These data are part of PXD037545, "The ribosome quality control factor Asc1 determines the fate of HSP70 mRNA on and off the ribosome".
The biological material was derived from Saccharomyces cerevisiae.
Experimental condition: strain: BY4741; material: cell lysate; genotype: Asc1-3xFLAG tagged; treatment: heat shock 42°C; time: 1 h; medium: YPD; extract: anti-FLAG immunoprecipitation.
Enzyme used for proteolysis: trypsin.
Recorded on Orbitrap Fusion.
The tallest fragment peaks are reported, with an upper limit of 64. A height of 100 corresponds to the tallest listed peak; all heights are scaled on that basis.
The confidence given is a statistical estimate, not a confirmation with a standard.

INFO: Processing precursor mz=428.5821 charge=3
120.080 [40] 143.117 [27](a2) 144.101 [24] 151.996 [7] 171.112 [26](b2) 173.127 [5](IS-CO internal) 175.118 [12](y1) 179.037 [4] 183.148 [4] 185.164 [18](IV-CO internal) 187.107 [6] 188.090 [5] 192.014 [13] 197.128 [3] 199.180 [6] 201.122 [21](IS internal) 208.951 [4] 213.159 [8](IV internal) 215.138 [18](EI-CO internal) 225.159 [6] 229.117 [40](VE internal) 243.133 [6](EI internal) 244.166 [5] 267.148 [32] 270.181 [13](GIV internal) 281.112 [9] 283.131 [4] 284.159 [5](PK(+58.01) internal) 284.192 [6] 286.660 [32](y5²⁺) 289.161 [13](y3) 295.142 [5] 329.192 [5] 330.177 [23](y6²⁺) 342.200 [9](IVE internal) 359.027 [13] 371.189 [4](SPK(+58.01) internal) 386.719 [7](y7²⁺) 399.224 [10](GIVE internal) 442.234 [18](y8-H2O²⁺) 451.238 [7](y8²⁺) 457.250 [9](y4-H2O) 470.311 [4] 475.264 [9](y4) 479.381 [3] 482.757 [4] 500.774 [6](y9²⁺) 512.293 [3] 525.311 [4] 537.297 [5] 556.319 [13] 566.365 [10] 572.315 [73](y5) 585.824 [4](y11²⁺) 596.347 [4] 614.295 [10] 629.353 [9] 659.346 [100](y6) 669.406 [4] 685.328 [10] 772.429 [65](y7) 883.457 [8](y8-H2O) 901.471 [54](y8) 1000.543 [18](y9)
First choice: IGIVEISPK(+58.01)GGR
Probability: 75%